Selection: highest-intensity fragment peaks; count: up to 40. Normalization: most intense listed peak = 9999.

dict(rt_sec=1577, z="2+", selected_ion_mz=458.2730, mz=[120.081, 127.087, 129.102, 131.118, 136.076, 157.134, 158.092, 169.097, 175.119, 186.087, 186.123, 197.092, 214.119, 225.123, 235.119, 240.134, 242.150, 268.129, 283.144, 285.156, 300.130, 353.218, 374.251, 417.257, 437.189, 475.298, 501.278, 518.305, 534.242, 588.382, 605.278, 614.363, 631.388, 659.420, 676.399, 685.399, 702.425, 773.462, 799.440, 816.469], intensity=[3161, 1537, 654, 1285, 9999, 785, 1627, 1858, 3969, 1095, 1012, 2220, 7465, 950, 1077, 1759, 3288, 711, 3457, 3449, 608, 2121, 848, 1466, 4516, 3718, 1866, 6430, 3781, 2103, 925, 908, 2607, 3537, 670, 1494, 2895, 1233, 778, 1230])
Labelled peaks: 214.119 b2, 518.305 y4, 175.119 y1, 285.156 b3, 702.425 y6, 631.388 y5, 197.092 b2-NH3, 501.278 y4-NH3, 158.092 y1-NH3, 685.399 y6-NH3, 417.257 y3, 816.469 y7, 186.087 internal-NA, 186.123 a2, 614.363 y5-NH3, 799.440 y7-NH3, 268.129 b3-NH3
Match: VNALTAK[+43.0058]R (confidence 0.85)
Chemical formula: C38H70N14O12; Theoretical neutral mass: 914.5298 Da; Precursor error: +1.8 ppm; Cleavages seen: 6 of 7; Observed mass: 914.531 Da

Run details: Protease used: trypsin.